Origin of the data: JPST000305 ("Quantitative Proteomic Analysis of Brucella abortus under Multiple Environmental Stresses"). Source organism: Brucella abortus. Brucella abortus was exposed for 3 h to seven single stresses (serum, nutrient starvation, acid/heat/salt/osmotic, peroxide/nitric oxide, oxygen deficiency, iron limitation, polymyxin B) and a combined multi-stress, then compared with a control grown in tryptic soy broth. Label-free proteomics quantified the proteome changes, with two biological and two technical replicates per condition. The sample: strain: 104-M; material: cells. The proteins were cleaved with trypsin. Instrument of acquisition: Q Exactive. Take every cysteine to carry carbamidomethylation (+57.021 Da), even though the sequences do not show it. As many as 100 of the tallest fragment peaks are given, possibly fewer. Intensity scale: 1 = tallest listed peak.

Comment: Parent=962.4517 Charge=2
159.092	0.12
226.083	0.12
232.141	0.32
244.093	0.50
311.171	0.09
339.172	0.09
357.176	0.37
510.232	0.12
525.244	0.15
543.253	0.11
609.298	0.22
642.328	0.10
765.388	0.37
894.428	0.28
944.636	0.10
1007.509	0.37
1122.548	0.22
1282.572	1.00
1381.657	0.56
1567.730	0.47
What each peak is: {"232.141": "y2", "510.232": "y4", "609.298": "y5", "765.388": "y7", "894.428": "y8", "1007.509": "y9", "1122.548": "y10", "1282.572": "y11", "1381.657": "y12", "1567.730": "y13", "244.093": "b2", "357.176": "b3", "543.253": "b4", "642.328": "b5", "226.083": "b2-H2O", "339.172": "b3-H2O", "525.244": "b4-H2O", "159.092": "immonium W"}
Candidate sequences:
1) ENIWVCDIEGVVYDGR (confidence 99%)
PTMs: only the fixed ones; Formula: C84H126N22O28S; Precursor error: +2.9 ppm; Matched intensity: 97%; Bond coverage: 11 of 15; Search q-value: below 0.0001; Species: Brucella abortus